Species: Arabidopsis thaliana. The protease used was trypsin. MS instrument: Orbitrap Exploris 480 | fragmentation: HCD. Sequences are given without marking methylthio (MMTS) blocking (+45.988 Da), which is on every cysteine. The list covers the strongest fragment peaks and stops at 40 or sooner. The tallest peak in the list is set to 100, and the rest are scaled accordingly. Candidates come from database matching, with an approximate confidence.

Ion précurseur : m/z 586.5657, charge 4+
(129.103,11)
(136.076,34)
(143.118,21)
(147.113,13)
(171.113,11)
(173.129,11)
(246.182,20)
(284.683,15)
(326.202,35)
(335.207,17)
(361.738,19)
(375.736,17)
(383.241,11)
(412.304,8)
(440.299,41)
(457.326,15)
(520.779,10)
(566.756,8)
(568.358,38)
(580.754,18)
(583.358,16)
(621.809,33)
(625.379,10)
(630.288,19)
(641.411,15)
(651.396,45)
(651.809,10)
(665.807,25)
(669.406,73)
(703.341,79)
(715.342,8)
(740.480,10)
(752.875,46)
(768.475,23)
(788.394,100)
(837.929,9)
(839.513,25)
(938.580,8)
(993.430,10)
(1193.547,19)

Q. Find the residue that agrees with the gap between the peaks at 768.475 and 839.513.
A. A difference of 71.038 is observed; it matches alanine (A), residue mass 71.037.

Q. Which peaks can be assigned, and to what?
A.
y1 +K	147.113
y2 +V	246.182
y3 +H	383.241
y5 +SL	583.358
y9^2	520.779
y11^2 +SD	621.809
y12^2 +Y	703.341
y13^2 +V	752.875
y14^2 +A	788.394
y15^2 +V	837.929
b4	440.299
b5 +Q	568.358
b5^2	284.683
b6 +T	669.406
b6^2	335.207
b7 +V	768.475
b8 +A	839.513
b9 +V	938.580
y1-H2O	129.103
b6-H2O	651.396
b6-H2O^2	326.202
b7-H2O^2	375.736
a4	412.304
a6	641.411
a7	740.480
LG-CO internal	143.118
LG internal	171.113
imm(Y)	136.076

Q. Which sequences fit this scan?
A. RLGIQTVAVYSDADRDSLHVK
Estimated confidence: confident
Alternative assignments: none found